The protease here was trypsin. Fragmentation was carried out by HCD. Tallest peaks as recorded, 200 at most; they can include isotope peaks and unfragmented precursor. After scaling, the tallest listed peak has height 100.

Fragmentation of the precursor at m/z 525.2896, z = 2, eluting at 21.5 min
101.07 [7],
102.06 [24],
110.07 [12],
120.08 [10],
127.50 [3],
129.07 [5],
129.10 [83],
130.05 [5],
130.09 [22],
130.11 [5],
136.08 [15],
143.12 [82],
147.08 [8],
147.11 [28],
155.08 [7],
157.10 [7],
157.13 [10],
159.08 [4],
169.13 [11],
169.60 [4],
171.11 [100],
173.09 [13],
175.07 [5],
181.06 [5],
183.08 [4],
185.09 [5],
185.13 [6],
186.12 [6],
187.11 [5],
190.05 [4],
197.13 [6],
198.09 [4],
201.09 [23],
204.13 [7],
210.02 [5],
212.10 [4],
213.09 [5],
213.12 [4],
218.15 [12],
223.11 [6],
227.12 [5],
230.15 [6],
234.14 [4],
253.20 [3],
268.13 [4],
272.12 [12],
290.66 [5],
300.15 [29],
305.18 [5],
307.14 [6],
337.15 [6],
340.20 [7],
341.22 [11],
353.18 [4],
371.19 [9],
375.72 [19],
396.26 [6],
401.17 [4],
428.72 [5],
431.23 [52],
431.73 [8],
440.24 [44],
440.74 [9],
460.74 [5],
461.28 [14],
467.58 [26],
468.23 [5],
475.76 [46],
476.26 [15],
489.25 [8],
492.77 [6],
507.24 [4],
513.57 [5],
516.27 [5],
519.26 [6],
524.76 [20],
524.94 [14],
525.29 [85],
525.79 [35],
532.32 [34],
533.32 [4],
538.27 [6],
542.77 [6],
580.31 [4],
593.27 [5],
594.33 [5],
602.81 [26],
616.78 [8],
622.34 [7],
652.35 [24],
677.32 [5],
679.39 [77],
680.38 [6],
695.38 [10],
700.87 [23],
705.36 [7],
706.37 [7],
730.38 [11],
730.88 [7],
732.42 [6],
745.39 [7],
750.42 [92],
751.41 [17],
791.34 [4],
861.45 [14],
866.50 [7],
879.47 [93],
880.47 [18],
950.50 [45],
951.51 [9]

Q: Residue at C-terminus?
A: Lysine [K].

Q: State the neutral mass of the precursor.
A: By the relation M = (m/z − 1.00728) × 2, M is 1048.565 Da.

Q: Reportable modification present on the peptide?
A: No, none.

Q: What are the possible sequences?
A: VAEAFARTGK
ID confidence: 0.99

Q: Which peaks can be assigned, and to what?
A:
147.11 y1 +K
204.13 y2 +G
305.18 y3 +T
461.28 y4 +R
532.32 y5 +A
679.39 y6 +F
340.20 y6(2+)
750.42 y7 +A
375.72 y7(2+)
879.47 y8 +E
440.24 y8(2+)
950.50 y9 +A
475.76 y9(2+)
171.11 b2 +VA
300.15 b3 +E
371.19 b4 +A
129.10 y1-H2O
130.09 y1-NH3
186.12 y2-H2O
187.11 y2-NH3
732.42 y7-H2O
431.23 y8-H2O(2+)
353.18 b4-H2O
143.12 a2
525.29 precursor(2+)
159.08 internal-TG
173.09 internal-AE-CO
183.08 internal-AE-H2O
201.09 internal-AE
272.12 internal-AEA
102.06 imm. E
120.08 imm. F
130.11 y1-H2O M+1
431.73 y8-H2O(2+) M+1
440.74 y8(2+) M+1
476.26 y9(2+) M+1
525.79 precursor(2+) M+1
533.32 y5 M+1
880.47 y8 M+1
951.51 y9 M+1

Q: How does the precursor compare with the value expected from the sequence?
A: -1.8 ppm, based on a calculated m/z of 525.2905.